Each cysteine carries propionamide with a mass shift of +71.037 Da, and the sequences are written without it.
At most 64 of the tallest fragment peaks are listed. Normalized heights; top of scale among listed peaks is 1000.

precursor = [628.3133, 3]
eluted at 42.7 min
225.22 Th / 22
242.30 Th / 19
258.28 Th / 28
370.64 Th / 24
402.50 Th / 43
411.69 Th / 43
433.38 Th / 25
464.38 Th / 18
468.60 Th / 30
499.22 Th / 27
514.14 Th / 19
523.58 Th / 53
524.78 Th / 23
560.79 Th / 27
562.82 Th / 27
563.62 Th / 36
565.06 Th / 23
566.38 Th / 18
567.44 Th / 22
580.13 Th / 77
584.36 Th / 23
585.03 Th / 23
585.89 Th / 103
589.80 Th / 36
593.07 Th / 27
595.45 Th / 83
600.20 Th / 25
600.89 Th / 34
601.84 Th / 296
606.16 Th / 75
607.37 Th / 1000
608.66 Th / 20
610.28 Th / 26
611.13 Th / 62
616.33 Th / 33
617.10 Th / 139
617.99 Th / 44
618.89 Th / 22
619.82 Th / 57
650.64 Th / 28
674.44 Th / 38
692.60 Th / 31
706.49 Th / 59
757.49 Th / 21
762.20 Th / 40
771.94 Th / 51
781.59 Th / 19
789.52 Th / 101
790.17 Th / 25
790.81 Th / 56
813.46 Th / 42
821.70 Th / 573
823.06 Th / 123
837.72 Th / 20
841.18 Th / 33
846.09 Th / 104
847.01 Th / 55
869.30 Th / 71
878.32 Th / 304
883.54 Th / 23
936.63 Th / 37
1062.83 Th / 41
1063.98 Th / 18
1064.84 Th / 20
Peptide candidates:
1. KLTELSM[Oxidation]QDEELM[Oxidation]KR (confidence 0.99)
PTMs: oxidation on M7 and oxidation on M13
Calculated mass: 1881.9176 Da
Bond coverage: 4 of 14
Protein: Mitochondrial import inner membrane translocase subunit Tim10 (TIMM10, P62072)
Protein's organism: Homo sapiens
Order not fixed by the main ion series: T3-E4, L5-M13, K14-R15
Ion assignments:
225.22 Th / 22 "n/a"
242.30 Th / 19 "n/a"
258.28 Th / 28 "n/a"
370.64 Th / 24 "n/a"
402.50 Th / 43 "n/a"
411.69 Th / 43 "n/a"
433.38 Th / 25 "n/a"
464.38 Th / 18 "n/a"
468.60 Th / 30 "n/a"
499.22 Th / 27 "n/a"
514.14 Th / 19 "n/a"
523.58 Th / 53 "n/a"
524.78 Th / 23 "n/a"
560.79 Th / 27 "n/a"
562.82 Th / 27 "n/a"
563.62 Th / 36 "n/a"
565.06 Th / 23 "n/a"
566.38 Th / 18 "n/a"
567.44 Th / 22 "b5-H2O"
580.13 Th / 77 "n/a"
584.36 Th / 23 "n/a"
585.03 Th / 23 "n/a"
585.89 Th / 103 "y14^3"
589.80 Th / 36 "n/a"
593.07 Th / 27 "n/a"
595.45 Th / 83 "n/a"
600.20 Th / 25 "n/a"
600.89 Th / 34 "n/a"
601.84 Th / 296 "n/a"
606.16 Th / 75 "n/a"
607.37 Th / 1000 "n/a"
608.66 Th / 20 "n/a"
610.28 Th / 26 "n/a"
611.13 Th / 62 "n/a"
616.33 Th / 33 "n/a"
617.10 Th / 139 "n/a"
617.99 Th / 44 "n/a"
618.89 Th / 22 "n/a"
619.82 Th / 57 "n/a"
650.64 Th / 28 "n/a"
674.44 Th / 38 "y5-H2O"
692.60 Th / 31 "n/a"
706.49 Th / 59 "y11^2"
757.49 Th / 21 "n/a"
762.20 Th / 40 "n/a"
771.94 Th / 51 "n/a"
781.59 Th / 19 "n/a"
789.52 Th / 101 "n/a"
790.17 Th / 25 "n/a"
790.81 Th / 56 "b13^2"
813.46 Th / 42 "n/a"
821.70 Th / 573 "y13^2"
823.06 Th / 123 "n/a"
837.72 Th / 20 "n/a"
841.18 Th / 33 "n/a"
846.09 Th / 104 "b14-H2O^2"
847.01 Th / 55 "n/a"
869.30 Th / 71 "n/a"
878.32 Th / 304 "y14^2"
883.54 Th / 23 "n/a"
936.63 Th / 37 "n/a"
1062.83 Th / 41 "n/a"
1063.98 Th / 18 "n/a"
1064.84 Th / 20 "n/a"

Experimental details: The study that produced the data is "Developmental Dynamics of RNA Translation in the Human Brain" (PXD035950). This one is from Homo sapiens. Sample details: material: neurons. Enzymatic digestion was performed using trypsin. Which instrument and fragmentation? LTQ Orbitrap Velos and CID. Fragment tolerance: 0.5 m/z.